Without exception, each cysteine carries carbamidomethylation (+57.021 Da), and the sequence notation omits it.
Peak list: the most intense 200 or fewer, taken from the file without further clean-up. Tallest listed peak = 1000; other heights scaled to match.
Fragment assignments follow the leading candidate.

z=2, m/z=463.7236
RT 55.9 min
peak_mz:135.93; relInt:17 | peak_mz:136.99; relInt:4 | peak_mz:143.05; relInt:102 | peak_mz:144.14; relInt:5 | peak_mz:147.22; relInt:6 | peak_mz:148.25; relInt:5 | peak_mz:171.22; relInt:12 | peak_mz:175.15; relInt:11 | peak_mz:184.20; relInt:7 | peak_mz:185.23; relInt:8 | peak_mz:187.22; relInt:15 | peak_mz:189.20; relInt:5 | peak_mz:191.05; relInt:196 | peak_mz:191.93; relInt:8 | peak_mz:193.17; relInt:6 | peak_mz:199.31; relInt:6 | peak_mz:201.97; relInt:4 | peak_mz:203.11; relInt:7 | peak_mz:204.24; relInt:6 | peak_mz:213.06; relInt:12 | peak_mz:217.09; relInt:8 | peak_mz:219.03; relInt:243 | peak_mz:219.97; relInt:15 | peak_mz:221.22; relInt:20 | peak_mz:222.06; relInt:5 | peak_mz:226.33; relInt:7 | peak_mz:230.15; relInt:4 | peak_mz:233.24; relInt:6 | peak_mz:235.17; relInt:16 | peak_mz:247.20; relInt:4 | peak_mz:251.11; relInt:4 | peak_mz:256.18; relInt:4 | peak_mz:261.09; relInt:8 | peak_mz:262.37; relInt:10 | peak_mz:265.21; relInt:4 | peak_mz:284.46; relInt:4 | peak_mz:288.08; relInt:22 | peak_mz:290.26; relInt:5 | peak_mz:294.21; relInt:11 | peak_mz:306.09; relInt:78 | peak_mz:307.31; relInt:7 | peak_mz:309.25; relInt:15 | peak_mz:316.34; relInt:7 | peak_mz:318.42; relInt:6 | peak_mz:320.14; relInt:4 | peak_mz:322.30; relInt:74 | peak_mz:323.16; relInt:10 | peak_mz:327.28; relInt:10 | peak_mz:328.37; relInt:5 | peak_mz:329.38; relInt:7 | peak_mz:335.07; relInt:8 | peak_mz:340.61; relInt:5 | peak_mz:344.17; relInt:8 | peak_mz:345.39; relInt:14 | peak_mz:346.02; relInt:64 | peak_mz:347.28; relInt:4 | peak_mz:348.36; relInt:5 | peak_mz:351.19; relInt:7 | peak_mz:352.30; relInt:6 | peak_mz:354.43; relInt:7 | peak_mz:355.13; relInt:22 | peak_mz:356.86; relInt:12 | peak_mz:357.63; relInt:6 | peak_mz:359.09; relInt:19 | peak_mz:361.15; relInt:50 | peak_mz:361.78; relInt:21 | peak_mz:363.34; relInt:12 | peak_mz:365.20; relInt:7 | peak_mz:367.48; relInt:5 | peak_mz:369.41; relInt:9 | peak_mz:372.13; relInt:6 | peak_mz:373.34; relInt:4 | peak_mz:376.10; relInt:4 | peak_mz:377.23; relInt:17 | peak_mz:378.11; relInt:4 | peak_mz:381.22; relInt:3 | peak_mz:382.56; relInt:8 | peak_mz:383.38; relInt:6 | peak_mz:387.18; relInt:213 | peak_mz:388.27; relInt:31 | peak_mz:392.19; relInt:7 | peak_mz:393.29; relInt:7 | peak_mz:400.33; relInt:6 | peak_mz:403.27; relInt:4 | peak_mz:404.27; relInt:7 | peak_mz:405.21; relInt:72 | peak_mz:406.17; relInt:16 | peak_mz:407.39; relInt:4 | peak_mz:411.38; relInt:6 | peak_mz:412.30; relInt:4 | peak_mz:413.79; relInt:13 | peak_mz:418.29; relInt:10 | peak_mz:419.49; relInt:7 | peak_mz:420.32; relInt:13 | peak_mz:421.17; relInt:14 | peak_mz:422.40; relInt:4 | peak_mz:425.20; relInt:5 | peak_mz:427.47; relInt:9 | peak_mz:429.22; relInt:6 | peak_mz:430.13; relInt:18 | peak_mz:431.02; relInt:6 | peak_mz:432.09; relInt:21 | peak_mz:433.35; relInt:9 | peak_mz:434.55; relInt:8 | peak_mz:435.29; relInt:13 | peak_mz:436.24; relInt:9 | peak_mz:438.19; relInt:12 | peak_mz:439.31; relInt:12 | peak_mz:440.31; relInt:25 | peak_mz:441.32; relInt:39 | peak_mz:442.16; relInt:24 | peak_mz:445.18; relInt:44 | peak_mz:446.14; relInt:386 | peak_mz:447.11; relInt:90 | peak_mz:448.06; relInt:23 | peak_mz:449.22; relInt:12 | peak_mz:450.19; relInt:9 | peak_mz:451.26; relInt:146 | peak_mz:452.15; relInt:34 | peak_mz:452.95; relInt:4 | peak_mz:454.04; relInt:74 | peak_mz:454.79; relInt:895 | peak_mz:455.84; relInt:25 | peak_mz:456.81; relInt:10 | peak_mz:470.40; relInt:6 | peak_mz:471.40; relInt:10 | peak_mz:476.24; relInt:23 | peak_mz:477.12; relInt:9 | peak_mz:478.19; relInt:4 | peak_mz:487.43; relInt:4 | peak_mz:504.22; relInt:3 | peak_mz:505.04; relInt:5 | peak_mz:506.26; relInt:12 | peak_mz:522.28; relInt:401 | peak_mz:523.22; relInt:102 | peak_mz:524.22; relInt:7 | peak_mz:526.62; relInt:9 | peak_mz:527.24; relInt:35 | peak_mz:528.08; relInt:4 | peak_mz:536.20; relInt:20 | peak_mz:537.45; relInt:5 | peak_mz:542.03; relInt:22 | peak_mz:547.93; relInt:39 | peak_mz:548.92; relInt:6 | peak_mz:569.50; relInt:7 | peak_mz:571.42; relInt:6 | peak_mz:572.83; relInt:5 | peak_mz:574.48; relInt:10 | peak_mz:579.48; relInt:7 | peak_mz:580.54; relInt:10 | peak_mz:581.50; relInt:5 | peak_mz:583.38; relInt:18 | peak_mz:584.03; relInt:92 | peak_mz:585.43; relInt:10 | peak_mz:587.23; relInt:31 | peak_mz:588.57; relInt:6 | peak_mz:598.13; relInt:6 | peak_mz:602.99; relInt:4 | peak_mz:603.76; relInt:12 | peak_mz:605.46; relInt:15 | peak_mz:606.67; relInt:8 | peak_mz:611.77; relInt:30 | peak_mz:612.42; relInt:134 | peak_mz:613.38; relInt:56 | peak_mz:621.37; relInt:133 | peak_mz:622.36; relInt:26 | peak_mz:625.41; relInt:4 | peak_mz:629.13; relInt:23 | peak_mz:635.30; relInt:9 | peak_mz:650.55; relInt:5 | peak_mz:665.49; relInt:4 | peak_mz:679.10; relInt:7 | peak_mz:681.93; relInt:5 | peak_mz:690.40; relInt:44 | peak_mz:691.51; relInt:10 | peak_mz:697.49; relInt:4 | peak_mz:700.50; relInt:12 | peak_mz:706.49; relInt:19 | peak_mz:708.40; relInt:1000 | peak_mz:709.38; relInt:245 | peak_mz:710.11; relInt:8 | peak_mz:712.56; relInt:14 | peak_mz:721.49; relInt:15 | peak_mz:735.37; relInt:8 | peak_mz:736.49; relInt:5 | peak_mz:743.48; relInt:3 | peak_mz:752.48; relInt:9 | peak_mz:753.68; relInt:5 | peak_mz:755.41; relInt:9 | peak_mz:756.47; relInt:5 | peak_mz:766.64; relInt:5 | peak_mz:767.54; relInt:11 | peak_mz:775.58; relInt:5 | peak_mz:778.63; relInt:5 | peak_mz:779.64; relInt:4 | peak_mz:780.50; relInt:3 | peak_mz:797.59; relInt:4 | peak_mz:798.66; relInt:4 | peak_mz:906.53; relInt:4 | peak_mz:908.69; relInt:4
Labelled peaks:
191.05 a2
219.03 b2
288.08 b3-H2O
306.09 b3
322.30 y2
387.18 b4-H2O
388.27 b4-H2O 13C
405.21 b4
406.17 b4 13C
451.26 y3
452.15 y3 13C
454.79 parent-H2O++
476.24 b5
477.12 b5 13C
522.28 y4
523.22 y4 13C
587.23 b6-H2O
621.37 y5
622.36 y5 13C
690.40 y6-H2O
691.51 y6-H2O 13C
708.40 y6
709.38 y6 13C
Plausible peptides: {"SMSVAEFR": "99%"}
Molecular formula: C39H63N11O13S
Intensity explained: 60%
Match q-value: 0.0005
Measured neutral mass: 925.433 Da

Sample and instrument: Organism of origin: Thermaerobacillus caldiproteolyticus. Sample conditions: strain: 1A02591; material: culture supernatant (secretome); medium: casein medium (0.3% casein, 0.2% yeast extract, artificial seawater, pH 7.5); time: 12 h growth at 55°C; extract: TCA/acetone precipitated proteins, trypsin digest; genome: JAEILW000000000. Enzyme used for proteolysis: trypsin. Setup: LTQ Orbitrap Elite, CID. The fragment scans are low resolution (about ±0.5 m/z).